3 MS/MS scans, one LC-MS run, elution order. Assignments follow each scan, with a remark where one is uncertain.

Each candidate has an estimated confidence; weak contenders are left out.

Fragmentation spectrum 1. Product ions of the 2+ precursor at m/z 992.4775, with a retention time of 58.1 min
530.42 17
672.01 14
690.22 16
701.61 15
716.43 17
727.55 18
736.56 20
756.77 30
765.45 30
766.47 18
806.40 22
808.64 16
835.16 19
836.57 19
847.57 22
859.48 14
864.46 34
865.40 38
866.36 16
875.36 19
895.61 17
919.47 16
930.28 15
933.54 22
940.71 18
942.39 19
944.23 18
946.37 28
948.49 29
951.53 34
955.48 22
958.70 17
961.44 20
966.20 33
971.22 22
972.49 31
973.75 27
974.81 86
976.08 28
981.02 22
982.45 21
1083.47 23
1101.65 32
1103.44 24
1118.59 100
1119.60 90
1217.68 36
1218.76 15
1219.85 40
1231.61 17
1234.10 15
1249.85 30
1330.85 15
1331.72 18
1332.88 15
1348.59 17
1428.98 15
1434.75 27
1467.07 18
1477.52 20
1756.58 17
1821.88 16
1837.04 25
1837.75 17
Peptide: VFEM[Oxidation]ELVENTDENGVLK selected as M+2
Probability correct: 70%
Marked peaks: y5 at 530.42, b6 at 765.45, b6 isotope at 766.47, a7 at 836.57, b7 at 864.46, y8 at 875.36, y9-NH3 at 972.49, prec-H2O(2+) at 982.45, y10 at 1118.59, y10 isotope at 1119.60, y11 at 1217.68, y11 isotope at 1218.76, y12 at 1330.85, b12-H2O at 1434.75

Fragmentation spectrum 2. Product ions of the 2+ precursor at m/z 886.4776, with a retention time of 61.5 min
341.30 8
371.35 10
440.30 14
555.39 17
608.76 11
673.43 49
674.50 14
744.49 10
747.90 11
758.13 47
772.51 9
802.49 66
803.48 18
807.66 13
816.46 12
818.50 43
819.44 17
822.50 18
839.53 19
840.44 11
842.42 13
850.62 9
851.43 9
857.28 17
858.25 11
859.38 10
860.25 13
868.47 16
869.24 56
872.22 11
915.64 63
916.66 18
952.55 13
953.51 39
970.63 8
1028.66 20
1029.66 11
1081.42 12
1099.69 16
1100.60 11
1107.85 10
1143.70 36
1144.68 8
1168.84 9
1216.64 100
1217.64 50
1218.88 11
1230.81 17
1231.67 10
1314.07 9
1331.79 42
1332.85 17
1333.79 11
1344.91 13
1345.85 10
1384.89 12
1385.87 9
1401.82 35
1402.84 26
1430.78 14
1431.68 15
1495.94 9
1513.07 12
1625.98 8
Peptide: ASVLGNSDIIEN[Deamidated]GQLIK
Probability correct: 85%
Other candidates: ASVLGNSDIIENGQ[Deamidated]LIK - 5%
The fragments leave the site open.
Order not shown by the fragments: A1-S2, N12-I16
Marked peaks for the first candidate: b4 at 371.35, y6 at 673.43, y6 isotope at 674.50, b8 at 744.49, y14(2+) at 758.13, y7 at 802.49, y7 isotope at 803.48, y15(2+) at 807.66, b9-H2O at 839.53, y8 at 915.64, y8 isotope at 916.66, b10-H2O at 952.55, b10 at 970.63, y9 at 1028.66, y9 isotope at 1029.66, b11 at 1099.69, b11 isotope at 1100.60, y10 at 1143.70, y10 isotope at 1144.68, y11 at 1230.81, y11 isotope at 1231.67, y12 at 1344.91, y12 isotope at 1345.85, y13 at 1401.82, y13 isotope at 1402.84, b16 at 1625.98

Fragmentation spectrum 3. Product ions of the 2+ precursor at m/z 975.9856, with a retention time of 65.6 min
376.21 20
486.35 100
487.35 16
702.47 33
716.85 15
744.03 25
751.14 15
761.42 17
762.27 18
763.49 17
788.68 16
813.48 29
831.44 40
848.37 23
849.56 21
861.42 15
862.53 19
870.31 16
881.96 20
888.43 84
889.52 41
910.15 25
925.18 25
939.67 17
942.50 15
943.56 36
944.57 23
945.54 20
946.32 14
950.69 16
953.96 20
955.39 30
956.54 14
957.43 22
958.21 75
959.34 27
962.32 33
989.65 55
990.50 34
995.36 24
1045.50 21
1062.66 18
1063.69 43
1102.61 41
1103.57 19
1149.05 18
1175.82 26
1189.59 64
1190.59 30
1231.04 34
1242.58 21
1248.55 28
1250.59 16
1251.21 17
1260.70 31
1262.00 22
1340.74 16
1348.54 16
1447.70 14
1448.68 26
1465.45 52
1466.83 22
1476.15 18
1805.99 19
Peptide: DLFVSQ[Deamidated]ASLTGESEPIEK
Probability correct: 65%
Other candidates: DLFVSQASLTGESEPIEK selected as M+1 - 25%
A deamidated peptide is hard to tell from a heavier isotope of the unmodified one.
Marked peaks for the first candidate: b3 at 376.21, y4 at 486.35, y4 isotope at 487.35, y6 at 702.47, b7 at 762.27, y15(2+) at 788.68, y7-H2O at 813.48, y7 at 831.44, y8 at 888.43, y8 isotope at 889.52, b9 at 962.32, y9 at 989.65, y9 isotope at 990.50, b10-H2O at 1045.50, b10 at 1063.69, y10 at 1102.61, y11 at 1189.59, y11 isotope at 1190.59, y12-H2O at 1242.58, y12 at 1260.70, b14-H2O at 1447.70, b14-NH3 at 1448.68

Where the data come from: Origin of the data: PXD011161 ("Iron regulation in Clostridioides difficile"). The sample comes from Clostridioides difficile 050-P50-2011. Experimental condition: material: cells (cytoplasmic proteome); genotype: wild type; treatment: low iron; dose: 0.2 µM iron; time: exponential growth phase; medium: Clostridium difficile minimal medium (CDMM). The peptides come from proteins digested with trypsin. Instrument: LTQ Orbitrap Elite (fragmentation by CID). Fragment m/z values are accurate only to about 0.5.